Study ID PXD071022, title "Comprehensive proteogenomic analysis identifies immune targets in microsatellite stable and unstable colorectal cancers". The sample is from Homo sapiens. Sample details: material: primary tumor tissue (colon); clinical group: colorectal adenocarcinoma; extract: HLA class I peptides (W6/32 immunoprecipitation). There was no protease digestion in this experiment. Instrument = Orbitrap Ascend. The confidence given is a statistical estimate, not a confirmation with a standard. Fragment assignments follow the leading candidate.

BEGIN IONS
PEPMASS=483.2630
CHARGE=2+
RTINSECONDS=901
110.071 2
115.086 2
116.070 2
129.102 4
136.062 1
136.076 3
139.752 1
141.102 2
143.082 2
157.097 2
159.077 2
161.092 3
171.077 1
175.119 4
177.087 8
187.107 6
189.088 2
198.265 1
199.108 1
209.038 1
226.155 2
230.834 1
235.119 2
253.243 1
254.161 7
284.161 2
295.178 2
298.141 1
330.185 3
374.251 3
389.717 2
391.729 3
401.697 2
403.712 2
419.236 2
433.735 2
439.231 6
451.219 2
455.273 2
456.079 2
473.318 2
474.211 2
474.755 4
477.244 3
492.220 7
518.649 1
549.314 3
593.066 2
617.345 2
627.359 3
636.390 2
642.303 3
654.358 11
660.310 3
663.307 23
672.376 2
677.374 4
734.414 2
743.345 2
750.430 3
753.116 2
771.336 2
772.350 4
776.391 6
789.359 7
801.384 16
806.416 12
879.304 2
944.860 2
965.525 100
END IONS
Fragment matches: y1 at 175.119 | y3 at 374.251 | y4 at 473.318 | y5 at 636.390 | y6 at 750.430 | y7++ at 419.236 | b7 at 663.307 | precursor-NH3++ at 474.755 | imm(Y) at 136.076
Putative peptide: GASNYVAKR
Posterior probability: 90%
Next best: nothing close
Mods: none | Mass error: +2.5 ppm | Bonds covered: 7 of 8 | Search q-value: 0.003 | Precursor neutral mass: 964.511 Da | Stretches of unproven order: G1-A2